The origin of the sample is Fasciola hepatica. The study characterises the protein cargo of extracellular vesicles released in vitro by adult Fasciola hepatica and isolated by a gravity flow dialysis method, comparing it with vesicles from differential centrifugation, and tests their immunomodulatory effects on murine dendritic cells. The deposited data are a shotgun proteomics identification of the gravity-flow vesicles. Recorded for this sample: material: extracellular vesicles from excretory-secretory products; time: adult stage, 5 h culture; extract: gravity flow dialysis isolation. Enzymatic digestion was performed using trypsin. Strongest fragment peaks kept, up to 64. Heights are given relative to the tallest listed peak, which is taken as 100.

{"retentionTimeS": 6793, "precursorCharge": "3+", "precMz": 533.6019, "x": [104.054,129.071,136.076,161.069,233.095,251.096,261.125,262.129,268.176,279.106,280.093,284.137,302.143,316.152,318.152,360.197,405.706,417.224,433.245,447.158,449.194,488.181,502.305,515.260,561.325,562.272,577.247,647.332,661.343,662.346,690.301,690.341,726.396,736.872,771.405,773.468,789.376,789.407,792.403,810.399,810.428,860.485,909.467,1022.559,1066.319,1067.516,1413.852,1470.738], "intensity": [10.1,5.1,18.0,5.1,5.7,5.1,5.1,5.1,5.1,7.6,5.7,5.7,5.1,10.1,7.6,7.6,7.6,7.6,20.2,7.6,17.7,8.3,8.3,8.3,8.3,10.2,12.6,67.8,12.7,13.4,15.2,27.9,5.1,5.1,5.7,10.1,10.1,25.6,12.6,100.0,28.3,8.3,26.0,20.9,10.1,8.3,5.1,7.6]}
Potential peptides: {"GAM[Oxidation]GIMLVYDVTNAK": "low, 55%", "GAMGIM[Oxidation]LVYDVTNAK": "low, 40%"}
Same sequence; the site is what is uncertain.
Protein: Ras-related protein Rab-13 (D915_001410, A0A4E0RM00)
Precursor neutral mass: 1597.784 Da
Annotation for the leading candidate:
104.054  imm(M)
136.076  imm(Y)
316.152  DVT internal
318.152  M[Oxidation]GI internal
405.706  y7(2+)
433.245  y4
577.247  b6
647.332  y6
662.346  y12(2+)
690.341  b7
789.407  b8
792.403  y7-H2O
810.399  y7
909.467  y8
1022.559  y9
1470.738  y13